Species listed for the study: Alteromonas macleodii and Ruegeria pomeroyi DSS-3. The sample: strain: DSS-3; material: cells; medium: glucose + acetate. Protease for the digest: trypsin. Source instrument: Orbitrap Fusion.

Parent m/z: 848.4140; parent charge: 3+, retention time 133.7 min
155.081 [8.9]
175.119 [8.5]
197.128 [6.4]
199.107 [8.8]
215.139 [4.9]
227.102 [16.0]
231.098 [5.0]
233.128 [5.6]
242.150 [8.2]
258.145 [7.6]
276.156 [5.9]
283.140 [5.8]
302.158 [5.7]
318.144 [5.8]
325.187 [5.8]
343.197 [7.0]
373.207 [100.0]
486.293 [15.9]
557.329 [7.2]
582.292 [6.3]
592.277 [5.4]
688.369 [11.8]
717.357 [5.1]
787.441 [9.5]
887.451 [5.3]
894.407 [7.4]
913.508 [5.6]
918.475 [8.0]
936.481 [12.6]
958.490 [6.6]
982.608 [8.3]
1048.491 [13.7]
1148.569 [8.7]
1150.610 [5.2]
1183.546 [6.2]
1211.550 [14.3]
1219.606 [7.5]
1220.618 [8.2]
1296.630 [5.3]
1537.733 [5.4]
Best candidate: not identified